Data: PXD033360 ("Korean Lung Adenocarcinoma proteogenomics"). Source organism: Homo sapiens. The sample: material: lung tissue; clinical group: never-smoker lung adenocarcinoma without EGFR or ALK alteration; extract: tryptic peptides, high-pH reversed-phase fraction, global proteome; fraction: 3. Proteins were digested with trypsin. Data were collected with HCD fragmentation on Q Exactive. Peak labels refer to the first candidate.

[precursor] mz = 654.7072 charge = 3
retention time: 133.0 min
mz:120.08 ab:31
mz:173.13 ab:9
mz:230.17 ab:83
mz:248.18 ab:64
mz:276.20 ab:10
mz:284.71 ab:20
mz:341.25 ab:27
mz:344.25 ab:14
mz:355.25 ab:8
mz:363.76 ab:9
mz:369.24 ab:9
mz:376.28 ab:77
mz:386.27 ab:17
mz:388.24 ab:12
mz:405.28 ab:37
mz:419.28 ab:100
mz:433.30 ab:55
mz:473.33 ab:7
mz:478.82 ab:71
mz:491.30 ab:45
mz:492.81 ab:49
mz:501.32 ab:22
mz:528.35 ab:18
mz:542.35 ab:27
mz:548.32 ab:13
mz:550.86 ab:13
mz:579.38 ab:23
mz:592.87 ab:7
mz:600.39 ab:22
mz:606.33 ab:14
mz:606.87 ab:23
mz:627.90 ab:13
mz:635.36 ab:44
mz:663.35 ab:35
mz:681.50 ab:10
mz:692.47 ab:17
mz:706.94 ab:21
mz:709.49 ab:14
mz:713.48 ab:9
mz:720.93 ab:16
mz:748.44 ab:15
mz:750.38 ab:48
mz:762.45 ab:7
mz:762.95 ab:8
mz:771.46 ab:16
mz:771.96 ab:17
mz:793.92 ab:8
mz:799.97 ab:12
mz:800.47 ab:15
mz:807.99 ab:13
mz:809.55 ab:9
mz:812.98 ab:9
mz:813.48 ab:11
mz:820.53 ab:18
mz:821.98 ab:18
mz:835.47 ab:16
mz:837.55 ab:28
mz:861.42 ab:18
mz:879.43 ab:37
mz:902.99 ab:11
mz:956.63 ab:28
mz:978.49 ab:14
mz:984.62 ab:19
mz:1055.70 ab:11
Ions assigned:
y1: 376.28
y2: 491.30
y3: 606.33
y4: 663.35
y5: 750.38
y6: 879.43
y7: 978.49
b1: 386.27
b4: 709.49
b4++: 355.25
b5: 837.55
b5++: 419.28
b6: 984.62
b6++: 492.81
b7++: 542.35
b8++: 606.87
b12++: 793.92
y6-H2O: 861.42
b3-NH3: 579.38
b4-NH3: 692.47
b5-NH3: 820.53
a4: 681.50
a5: 809.55
a6: 956.63
imm F: 120.08
cleaved tag: 230.17
Candidate: [+229.1629]-RPIIQFVESGDDK[+229.1629]
Estimated probability: 0.99
Calculated mass: 1961.0988 Da; Precursor error: +0.5 ppm; Explained intensity: 53%; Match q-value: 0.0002; Source protein: Tripartite motif-containing protein 29 (TRIM29, Q14134); Taxon: Homo sapiens; Observed mass: 1961.100 Da; Residues the ladder does not order: P2-I4